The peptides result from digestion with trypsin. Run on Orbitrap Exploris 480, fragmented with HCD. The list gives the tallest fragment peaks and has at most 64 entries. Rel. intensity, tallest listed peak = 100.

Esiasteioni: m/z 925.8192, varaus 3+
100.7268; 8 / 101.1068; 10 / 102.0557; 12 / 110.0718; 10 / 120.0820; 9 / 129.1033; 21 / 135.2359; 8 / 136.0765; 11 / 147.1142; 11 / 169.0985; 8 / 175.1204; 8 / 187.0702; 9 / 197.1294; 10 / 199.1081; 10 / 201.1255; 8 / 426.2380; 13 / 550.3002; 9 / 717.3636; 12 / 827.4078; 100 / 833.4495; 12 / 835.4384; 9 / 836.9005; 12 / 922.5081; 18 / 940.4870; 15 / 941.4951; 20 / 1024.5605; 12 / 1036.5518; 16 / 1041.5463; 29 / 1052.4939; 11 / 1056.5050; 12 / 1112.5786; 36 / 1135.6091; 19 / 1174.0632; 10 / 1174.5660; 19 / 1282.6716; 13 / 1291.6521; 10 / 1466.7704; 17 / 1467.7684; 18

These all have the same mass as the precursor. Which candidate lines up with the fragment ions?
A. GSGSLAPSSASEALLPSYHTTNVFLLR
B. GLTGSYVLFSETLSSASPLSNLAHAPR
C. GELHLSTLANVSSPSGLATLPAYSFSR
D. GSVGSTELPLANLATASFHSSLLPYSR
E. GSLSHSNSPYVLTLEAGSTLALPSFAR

Which one? C, GELHLSTLANVSSPSGLATLPAYSFSR. Per candidate, the matched b and y ions number 1 for A, 1 for B, 13 for C, 3 for D and 1 for E.

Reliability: 99%
Fragment annotation: [(102.06, "Imm-E"), (110.07, "Imm-H"), (120.08, "Imm-F"), (136.08, "Imm-Y"), (169.10, "int(PA)"), (175.12, "y1"), (187.07, "b2"), (201.13, "int(LS)"), (426.24, "b8^2+"), (550.30, "b5"), (827.41, "y7"), (833.45, "b8-18"), (922.51, "b9"), (940.49, "y8"), (1036.55, "b10"), (1041.55, "y9"), (1112.58, "y10"), (1135.61, "b11"), (1282.67, "y12"), (1291.65, "b13-18"), (1466.77, "y14"), (1467.77, "y14 iso1")]